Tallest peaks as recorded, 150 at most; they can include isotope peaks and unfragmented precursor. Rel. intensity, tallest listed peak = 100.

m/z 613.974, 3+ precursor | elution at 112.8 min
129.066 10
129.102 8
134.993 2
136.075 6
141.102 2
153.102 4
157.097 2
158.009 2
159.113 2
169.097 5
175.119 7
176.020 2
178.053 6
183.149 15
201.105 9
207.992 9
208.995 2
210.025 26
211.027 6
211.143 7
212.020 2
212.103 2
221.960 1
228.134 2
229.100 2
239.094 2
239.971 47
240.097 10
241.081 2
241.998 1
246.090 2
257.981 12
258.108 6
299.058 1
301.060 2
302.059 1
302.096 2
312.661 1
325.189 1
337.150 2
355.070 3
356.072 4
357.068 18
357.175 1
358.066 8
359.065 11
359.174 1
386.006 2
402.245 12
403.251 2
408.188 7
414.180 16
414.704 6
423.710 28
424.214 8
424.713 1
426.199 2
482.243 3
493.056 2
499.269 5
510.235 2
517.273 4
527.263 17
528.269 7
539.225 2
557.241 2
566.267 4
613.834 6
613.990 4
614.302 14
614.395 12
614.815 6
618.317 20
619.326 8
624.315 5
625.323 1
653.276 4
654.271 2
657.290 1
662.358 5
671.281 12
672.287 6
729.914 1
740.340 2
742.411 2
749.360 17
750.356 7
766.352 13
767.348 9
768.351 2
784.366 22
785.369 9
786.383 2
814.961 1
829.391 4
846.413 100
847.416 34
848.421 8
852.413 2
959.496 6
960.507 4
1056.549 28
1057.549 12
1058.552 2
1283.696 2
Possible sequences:
* EQPAMNLPLPMTDNIR (0.99)
Mods: none
Calculated mass: 1838.9019 Da
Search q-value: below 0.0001
Protein's organism: Pseudomonas aeruginosa
Precursor neutral mass: 1838.900 Da
Order not shown by the fragments: E1-Q2, P3-A4, N14-I15
Ions assigned: 175.119 is y(1), 402.245 is y(3), 517.273 is y(4), 618.317 is y(5), 749.360 is y(6), 846.413 is y(7), 423.710 is y(7)++, 959.496 is y(8), 1056.549 is y(9), 258.108 is b(2), 426.199 is b(4), 557.241 is b(5), 671.281 is b(6), 784.366 is b(7), 829.391 is y(7)-NH3, 414.704 is y(7)-H2O++, 240.097 is b(2)-H2O, 241.081 is b(2)-NH3, 337.150 is b(3)-H2O, 408.188 is b(4)-H2O, 539.225 is b(5)-H2O, 653.276 is b(6)-H2O, 766.352 is b(7)-H2O, 141.102 is PA-CO internal, 169.097 is PA internal, 183.149 is LP-CO internal, 201.105 is PM-CO internal, 211.143 is LP internal, 228.134 is NL internal, 229.100 is PM internal, 246.090 is MN internal, 325.189 is NLP internal, 359.174 is MNL internal, 414.180 is PAMN internal, 527.263 is PAMNL internal, 624.315 is PAMNLP internal, 403.251 is y(3) iso1, 424.214 is y(7)++ iso1, 424.713 is y(7)++ iso2, 528.269 is PAMNL internal iso1, 619.326 is y(5) iso1, 625.323 is PAMNLP internal iso1, 672.287 is b(6) iso1, 767.348 is b(7)-H2O iso1, 768.351 is b(7)-H2O iso2, 785.369 is b(7) iso1, 847.416 is y(7) iso1, 848.421 is y(7) iso2, 960.507 is y(8) iso1, 1057.549 is y(9) iso1, 1058.552 is y(9) iso2

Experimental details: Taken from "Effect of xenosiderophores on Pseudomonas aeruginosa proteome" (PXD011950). The biological source of the sample is Pseudomonas aeruginosa PAO1. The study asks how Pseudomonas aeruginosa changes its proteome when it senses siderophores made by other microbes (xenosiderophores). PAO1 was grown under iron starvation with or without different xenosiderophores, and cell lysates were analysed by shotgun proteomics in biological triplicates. The sample: strain: PAO1; material: cell lysate; medium: iron-starvation medium. The protein sample was treated with trypsin for digestion. The instrument in this experiment was Q Exactive.